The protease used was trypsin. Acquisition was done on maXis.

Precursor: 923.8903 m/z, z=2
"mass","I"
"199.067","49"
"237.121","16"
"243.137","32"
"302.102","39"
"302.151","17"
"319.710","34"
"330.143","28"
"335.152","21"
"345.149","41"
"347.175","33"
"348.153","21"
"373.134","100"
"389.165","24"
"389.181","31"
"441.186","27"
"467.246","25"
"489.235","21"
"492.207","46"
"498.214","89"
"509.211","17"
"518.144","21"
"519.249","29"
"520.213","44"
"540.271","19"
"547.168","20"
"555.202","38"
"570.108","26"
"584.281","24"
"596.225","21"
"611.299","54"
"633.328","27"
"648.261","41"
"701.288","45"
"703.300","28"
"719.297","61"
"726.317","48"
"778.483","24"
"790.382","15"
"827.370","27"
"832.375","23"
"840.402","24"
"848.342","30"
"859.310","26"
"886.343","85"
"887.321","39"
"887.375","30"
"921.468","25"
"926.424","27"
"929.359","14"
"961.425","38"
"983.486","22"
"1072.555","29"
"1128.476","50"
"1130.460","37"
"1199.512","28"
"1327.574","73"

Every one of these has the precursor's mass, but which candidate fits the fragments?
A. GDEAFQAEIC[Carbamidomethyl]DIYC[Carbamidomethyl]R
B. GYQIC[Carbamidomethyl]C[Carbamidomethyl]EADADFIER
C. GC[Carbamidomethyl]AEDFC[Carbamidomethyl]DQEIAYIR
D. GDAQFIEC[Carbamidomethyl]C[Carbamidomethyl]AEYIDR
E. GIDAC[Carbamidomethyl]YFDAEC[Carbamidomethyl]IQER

Final answer: A, GDEAFQAEIC[Carbamidomethyl]DIYC[Carbamidomethyl]R. A count of matched b and y ions gives 15 for A, 0 for B, 1 for C, 0 for D and 0 for E.

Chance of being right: 99%
What each peak is:
302.102 → b3
330.143 → EAF-H2O internal
335.152 → y2
348.153 → EAF internal
373.134 → b4
492.207 → a5
498.214 → y3
520.213 → b5
611.299 → y4
648.261 → b6
701.288 → b7-H2O
719.297 → b7
726.317 → y5
848.342 → b8
886.343 → y6
961.425 → b9
1128.476 → y8
1199.512 → y9
1327.574 → y10